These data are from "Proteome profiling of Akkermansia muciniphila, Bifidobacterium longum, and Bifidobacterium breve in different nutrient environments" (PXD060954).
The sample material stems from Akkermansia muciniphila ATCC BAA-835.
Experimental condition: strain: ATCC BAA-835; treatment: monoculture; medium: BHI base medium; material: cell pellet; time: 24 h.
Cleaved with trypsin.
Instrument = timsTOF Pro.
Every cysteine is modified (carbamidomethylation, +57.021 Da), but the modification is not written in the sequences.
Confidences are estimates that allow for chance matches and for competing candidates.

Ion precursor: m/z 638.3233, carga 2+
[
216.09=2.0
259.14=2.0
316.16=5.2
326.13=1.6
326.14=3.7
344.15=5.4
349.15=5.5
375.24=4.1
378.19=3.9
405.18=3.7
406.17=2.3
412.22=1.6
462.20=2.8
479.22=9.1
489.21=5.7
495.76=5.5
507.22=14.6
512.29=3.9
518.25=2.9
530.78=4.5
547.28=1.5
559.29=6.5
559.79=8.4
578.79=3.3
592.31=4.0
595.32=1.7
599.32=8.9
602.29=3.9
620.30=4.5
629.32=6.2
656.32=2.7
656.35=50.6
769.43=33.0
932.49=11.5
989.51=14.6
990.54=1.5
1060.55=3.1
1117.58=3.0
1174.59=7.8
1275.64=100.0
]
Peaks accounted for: 375.24 (y3 +TVR), 512.29 (y4 +H), 599.32 (y5 +S), 656.35 (y6 +G), 769.43 (y7 +I), 932.49 (y8 +Y), 989.51 (y9 +G), 1060.55 (y10 +A), 530.78 (y10^2), 1117.58 (y11 +G), 559.29 (y11^2), 1174.59 (y12 +G), 216.09 (b3 +TGG), 344.15 (b5 +AG), 507.22 (b6 +Y), 620.30 (b7 +I), 578.79 (y12-H2O^2), 326.14 (b5-H2O), 489.21 (b6-H2O), 602.29 (b7-H2O), 316.16 (a5), 479.22 (a6), 592.31 (a7), 629.32 (prec-H2O^2), 1275.64 (prec), 349.15 (internal GAGY), 559.79 (y11^2+i)
Ranked matches:
1. TGGAGYIGSHTVR: 99%
Calculated mass: 1274.6367 Da
Precursor mass error: -3.7 ppm
Bond coverage: 10 of 12
Protein: UDP-glucose 4-epimerase (Amuc_1125, B2UR66)
Residues: 6-18
Observed mass: 1274.632 Da
Specificity: one end was not made by the enzyme
Order not fixed by the main ion series: T11-R13